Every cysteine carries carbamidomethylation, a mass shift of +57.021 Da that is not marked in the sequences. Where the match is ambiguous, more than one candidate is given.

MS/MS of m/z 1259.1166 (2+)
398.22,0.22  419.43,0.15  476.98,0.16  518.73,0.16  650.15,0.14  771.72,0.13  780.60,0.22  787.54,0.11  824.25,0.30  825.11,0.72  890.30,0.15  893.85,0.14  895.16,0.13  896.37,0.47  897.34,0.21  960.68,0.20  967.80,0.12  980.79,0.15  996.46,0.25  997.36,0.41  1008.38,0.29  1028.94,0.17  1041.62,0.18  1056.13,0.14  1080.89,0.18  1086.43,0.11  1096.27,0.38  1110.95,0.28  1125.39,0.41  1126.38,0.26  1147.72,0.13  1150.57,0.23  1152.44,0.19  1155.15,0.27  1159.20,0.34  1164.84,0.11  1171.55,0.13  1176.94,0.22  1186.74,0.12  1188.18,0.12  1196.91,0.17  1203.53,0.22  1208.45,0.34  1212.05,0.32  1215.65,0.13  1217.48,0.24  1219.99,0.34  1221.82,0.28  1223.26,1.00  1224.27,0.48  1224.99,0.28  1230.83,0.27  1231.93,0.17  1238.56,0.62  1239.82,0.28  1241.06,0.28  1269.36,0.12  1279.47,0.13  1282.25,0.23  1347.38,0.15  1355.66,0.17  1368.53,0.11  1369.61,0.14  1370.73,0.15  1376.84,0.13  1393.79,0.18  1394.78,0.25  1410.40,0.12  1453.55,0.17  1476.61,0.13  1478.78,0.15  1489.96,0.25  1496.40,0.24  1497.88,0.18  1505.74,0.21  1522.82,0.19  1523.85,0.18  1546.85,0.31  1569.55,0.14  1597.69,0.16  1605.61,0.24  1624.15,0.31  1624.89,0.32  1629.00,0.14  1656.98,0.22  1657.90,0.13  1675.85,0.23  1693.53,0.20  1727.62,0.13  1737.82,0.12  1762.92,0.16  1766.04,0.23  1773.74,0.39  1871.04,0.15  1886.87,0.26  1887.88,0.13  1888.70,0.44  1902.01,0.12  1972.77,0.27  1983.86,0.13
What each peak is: y6 (650.15), y8 (824.25), y9 (895.16), y10 (996.46), y11 (1125.39), y11 iso1 (1126.38), b10 (1150.57), y12 (1238.56), b11 (1279.47), b14-NH3 (1605.61), y15 (1624.89), b15-H2O (1675.85), b16-H2O (1762.92), y17 (1886.87), y17 iso1 (1887.88)
Leading candidate: LAYVALDFEQELETASSSSSLEK
ID confidence: fairly confident, 90%
Alternative assignments: none found
Modifications: none
Calculated monoisotopic mass: 2516.2170 Da
Mass error: +0.7 ppm
Explained intensity: 17%
Bonds covered: 9 of 22
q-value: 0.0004
Order not fixed by the main ion series: L1-L6, D7-F8, E9-Q10, S18-K23

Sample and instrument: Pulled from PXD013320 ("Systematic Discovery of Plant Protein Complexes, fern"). Material from Ceratopteris richardii was analysed. Experimental condition: run type: fraction series; material: frond extract; extract: native extract, size exclusion chromatography. Digest: trypsin. The peptides were measured on Orbitrap Fusion. Fragment tolerance: 0.5 m/z.